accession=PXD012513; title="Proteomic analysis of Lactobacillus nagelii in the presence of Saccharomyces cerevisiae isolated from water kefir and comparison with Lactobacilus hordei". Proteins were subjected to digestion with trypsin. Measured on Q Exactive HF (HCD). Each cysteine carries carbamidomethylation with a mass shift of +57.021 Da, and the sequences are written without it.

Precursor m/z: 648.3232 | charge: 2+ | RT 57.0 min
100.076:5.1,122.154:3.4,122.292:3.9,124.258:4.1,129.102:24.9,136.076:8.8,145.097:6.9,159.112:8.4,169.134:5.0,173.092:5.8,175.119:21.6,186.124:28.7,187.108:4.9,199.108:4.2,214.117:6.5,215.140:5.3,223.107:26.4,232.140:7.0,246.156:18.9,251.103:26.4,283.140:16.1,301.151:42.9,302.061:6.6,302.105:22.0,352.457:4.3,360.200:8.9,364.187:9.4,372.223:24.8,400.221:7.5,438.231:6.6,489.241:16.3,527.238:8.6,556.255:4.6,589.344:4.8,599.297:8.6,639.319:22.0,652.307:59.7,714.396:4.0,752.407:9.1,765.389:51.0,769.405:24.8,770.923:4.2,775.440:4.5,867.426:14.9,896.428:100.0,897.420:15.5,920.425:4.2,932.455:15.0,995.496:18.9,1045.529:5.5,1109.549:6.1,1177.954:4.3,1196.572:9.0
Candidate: VSNVMLYEQGR (prob. 99%)
Modifications: none | Calculated mass: 1294.6340 Da | Precursor error: -1.6 ppm | Matched intensity: 59% | Bonds covered: 10 of 10 | From protein: Phenylalanine--tRNA ligase beta subunit (pheT, A0A3Q8C9C8) | Position in protein: 572-582 | Protein's organism: Liquorilactobacillus hordei | Observed mass: 1294.632 Da | Order not shown by the fragments: none
Marked peaks: imm(Y) at 136.076, a2+ at 159.112, y1+ at 175.119, NV-CO internal at 186.124, b2+ at 187.108, NV internal at 214.117, y2+ at 232.140, b3-H2O+ at 283.140, b3+ at 301.151, y3+ at 360.200, a4+ at 372.223, b4+ at 400.221, y4+ at 489.241, precursor-H2O++ at 639.319, y5+ at 652.307, y6+ at 765.389, y7+ at 896.428, y8+ at 995.496, y9+ at 1109.549, y10+ at 1196.572